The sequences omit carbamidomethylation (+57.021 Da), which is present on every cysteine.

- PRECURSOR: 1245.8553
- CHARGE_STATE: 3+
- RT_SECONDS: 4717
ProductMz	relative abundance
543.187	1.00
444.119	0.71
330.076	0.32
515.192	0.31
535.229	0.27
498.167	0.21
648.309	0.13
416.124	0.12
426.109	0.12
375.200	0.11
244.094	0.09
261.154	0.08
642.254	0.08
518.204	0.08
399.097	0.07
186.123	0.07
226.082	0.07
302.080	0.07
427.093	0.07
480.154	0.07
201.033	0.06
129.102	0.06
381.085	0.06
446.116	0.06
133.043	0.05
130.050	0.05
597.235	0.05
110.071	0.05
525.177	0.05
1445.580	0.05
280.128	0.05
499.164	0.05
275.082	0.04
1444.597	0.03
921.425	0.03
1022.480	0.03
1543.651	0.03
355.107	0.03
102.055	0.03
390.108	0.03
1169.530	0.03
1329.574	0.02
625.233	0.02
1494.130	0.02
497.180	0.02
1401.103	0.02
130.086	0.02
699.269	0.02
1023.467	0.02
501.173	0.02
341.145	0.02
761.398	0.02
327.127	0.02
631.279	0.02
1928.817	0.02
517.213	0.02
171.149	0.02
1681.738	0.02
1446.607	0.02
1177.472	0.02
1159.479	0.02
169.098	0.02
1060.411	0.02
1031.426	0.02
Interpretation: [Carbamyl]-CGENVVGEGTGCTAMDQVFHVDCFTCIICNNK, probability 0.90
Modified residues: carbamylation on the N-terminus
Bond coverage: 12 of 31
Organism: Homo sapiens
Precursor neutral mass: 3734.544 Da
Assignments: 261.15 -> y2 | 375.20 -> y3 | 535.23 -> y4 | 648.31 -> y5 | 761.40 -> y6 | 921.43 -> y7 | 1022.48 -> y8 | 1169.53 -> y9 | 1329.57 -> y10 | 1444.60 -> y11 | 1543.65 -> y12 | 390.11 -> b3 | 129.10 -> y1-H2O | 130.09 -> y1-NH3 | 518.20 -> y4-NH3 | 631.28 -> y5-NH3 | 102.06 -> imm. E | 110.07 -> imm. H | 133.04 -> imm. C(cam)

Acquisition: Material from Homo sapiens was analysed. Conditions of this sample: material: colon tissue; method: LC-MS/MS, Q Exactive HF. For digestion, trypsin was used. MS2 fragmentation method: HCD.